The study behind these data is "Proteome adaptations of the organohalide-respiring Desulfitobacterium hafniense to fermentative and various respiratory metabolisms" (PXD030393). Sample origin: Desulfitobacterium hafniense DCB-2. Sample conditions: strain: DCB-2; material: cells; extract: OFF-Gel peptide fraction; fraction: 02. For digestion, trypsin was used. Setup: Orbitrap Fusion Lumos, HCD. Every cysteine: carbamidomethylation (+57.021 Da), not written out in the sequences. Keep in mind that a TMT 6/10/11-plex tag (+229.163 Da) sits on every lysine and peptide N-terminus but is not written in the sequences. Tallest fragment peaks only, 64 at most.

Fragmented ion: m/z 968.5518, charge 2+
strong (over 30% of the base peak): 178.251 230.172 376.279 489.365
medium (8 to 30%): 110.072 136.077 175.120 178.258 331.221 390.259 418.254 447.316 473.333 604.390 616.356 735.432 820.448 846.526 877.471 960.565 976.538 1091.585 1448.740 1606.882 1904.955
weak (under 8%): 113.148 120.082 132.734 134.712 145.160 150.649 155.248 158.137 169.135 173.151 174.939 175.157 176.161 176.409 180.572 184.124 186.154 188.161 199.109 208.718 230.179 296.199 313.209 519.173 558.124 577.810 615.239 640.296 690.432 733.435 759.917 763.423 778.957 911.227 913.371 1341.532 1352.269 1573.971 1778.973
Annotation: 230.172 -> whole tag, 376.279 -> y1, 489.365 -> y2, 331.221 -> b1, 418.254 -> b2, 616.356 -> b4, 390.259 -> a2, 820.448 -> b6, 877.471 -> b7, 735.432 -> a5, 960.565 -> y6, 604.390 -> y3, 846.526 -> y5, 976.538 -> b8, 733.435 -> y4, 763.423 -> b5, 120.082 -> Imm-F
Top hit: TSPTFGGVNLEDIK, probability 99%
Modifications: only the fixed ones | Calculated monoisotopic mass: 1935.0719 Da | Precursor error: +8.9 ppm | Matched intensity: 45% | Bonds covered: 12 of 13 | Peptide ends: one end was not made by the enzyme | Order not fixed by the main ion series: P3-T4